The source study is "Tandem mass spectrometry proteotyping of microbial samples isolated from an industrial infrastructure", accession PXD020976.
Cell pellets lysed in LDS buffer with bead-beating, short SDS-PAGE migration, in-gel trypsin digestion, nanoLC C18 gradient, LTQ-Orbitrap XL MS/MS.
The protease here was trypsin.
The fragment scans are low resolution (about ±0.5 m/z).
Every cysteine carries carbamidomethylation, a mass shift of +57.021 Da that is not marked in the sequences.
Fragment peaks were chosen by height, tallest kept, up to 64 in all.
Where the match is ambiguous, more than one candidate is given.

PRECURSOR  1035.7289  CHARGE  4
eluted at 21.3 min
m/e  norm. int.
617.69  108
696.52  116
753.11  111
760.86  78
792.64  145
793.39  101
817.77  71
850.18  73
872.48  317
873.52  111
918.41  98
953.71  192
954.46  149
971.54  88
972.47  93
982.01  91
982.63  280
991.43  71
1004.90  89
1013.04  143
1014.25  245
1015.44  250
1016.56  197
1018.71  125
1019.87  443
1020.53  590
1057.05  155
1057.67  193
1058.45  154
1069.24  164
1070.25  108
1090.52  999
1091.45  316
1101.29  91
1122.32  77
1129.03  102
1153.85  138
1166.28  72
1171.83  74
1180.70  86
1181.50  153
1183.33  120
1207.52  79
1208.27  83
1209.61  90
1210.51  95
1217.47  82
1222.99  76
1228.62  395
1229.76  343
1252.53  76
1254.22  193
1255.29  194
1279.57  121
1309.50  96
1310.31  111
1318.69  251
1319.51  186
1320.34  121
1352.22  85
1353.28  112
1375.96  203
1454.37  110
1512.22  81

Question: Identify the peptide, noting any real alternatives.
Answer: (ac)-ATDKGLEDVPEGHIESNYDETVDSFDDM(ox)NLKSELLR, 98%

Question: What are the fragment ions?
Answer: y8 972.47, y13^2+ 792.64, y14^2+ 850.18, y19^2+ 1153.85, y20^2+ 1210.51, y21^2+ 1254.22, y22^2+ 1318.69, y25^3+ 982.01, y28^3+ 1090.52, y32^3+ 1228.62, b8 872.48, b9 971.54, b13^2+ 696.52, b14^2+ 753.11, b15^2+ 817.77, b9-17 or y8-18 954.46, b19^2+ or b28^3+ 1057.05, y34^3+ or y22-18^2+ 1309.50, b8 13C 873.52

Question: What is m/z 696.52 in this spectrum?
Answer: You are looking at b13^2+ at m/z 696.52, which corresponds to the first 13 residues (ATDKGLEDVPEGH), charge 2+.

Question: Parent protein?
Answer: ATP-dependent RNA helicase eIF4A (LEL_05045, A0A162K5K2, Akanthomyces lecanii), residues 2 to 37.